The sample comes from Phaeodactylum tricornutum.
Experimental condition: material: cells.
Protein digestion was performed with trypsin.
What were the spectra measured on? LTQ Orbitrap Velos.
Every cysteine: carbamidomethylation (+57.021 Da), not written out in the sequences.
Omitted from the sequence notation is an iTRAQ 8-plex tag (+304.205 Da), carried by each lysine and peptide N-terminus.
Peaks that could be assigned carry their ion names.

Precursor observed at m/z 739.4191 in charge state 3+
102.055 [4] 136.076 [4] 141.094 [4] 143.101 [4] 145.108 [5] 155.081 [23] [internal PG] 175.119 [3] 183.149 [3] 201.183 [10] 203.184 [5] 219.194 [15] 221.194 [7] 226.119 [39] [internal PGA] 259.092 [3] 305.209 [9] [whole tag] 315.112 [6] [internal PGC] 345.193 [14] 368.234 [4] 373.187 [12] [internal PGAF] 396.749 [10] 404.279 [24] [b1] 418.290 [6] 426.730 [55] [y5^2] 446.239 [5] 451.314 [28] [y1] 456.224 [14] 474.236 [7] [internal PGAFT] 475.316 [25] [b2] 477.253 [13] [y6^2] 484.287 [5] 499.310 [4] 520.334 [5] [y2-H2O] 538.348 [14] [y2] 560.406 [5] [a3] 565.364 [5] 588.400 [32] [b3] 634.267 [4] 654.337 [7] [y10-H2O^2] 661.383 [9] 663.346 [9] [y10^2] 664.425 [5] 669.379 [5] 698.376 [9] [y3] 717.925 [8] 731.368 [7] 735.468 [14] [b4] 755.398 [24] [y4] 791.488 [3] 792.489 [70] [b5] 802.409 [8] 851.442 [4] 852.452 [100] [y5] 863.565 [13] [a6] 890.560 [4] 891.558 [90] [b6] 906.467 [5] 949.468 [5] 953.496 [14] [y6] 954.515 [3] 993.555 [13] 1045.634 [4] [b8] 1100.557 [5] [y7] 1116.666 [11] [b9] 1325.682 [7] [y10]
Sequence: VAIFGVPGAFTPGCSK, probability 0.99
Mods: only the fixed ones
Molecular formula: C88[13C]14H162N24[15N]2O26S
Share of listed intensity explained: 76%
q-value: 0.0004
Observed mass: 2215.235 Da